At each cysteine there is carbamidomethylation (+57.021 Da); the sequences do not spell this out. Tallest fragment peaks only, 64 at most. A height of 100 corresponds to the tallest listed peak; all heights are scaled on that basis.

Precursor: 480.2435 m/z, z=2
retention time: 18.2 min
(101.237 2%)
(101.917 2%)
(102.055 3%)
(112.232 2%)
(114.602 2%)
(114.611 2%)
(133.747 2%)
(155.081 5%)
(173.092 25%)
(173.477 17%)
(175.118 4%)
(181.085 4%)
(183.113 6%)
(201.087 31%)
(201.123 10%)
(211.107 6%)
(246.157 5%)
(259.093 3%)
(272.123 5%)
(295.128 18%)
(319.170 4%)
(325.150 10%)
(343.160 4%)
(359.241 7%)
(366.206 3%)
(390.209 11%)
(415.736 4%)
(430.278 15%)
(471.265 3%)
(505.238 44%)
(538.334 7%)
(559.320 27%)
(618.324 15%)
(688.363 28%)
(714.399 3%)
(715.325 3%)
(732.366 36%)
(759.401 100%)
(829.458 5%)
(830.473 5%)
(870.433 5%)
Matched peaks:
175.12 y1 +R
246.16 y2 +A
359.24 y3 +L
430.28 y4 +A
559.32 y5 +E
688.36 y6 +E
759.40 y7 +A
201.09 b2 +AE
272.12 b3 +A
870.43 y8-H2O
173.09 a2
259.09 int. EE
102.06 immonium E
ID: AEAEEALAR [0.99]
Calculated mass: 958.4720 Da
Bonds covered: 7 of 8
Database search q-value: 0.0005
Source protein: Tropomyosin (cdc8, B6K811)
Precursor neutral mass: 958.472 Da
Order taken from the database: A1-E2

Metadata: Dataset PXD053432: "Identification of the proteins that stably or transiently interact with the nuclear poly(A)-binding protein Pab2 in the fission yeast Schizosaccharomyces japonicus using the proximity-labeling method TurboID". The sample derives from Schizosaccharomyces japonicus. The sample: material: vegetative cells; genotype: parental strain (untagged); treatment: no bait (parental control); extract: streptavidin enrichment of biotinylated proteins. The peptides come from proteins digested with trypsin. Run on Orbitrap Fusion, fragmented with HCD.